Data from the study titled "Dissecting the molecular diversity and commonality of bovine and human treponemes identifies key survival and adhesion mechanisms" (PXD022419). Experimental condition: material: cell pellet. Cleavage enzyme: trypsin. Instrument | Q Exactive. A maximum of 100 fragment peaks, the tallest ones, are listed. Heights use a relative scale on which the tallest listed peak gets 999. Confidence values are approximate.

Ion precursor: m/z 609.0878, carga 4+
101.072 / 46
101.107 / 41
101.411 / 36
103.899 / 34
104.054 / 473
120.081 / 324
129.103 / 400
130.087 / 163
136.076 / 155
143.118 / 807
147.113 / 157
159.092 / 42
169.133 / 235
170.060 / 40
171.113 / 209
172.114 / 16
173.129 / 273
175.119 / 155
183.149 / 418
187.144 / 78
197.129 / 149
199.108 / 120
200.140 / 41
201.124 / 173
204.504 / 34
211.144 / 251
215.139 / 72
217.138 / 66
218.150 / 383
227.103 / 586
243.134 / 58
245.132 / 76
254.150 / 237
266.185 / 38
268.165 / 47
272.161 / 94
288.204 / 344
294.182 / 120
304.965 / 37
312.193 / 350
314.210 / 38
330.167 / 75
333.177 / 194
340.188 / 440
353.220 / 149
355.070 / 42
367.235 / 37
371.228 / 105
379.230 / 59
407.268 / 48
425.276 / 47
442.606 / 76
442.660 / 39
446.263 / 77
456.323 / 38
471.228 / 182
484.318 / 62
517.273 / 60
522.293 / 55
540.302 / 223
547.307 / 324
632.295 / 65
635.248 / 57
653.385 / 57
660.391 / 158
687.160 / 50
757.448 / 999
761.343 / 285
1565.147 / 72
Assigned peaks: a1 at 101.107; immonium M at 104.054; immonium F at 120.081; b3-H2O(2+) at 169.133; y1 at 175.119; y2 at 288.204; y4 at 517.273; y5 at 632.295; y6 at 761.343
First choice: KLIIEAAFKPVFAMIEDNDIR
Estimated confidence: very likely
PTMs: none; Chemical formula: C112H181N27O31S; Theoretical neutral mass: 2432.3138 Da; Error: +3.4 ppm; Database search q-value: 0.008; Precursor neutral mass: 2432.322 Da; Order taken from the database: K1-I15, N18-D19
Looks chimeric with: GITVLPEIMIPLTIDAK (3+, m/z 608.69): y1 at 147.113; b2 at 171.113; y2 at 218.150; b3 at 272.161; y3 at 333.177; b4 at 371.228; y4 at 446.263; y5 at 547.307; y6 at 660.391; y7 at 757.448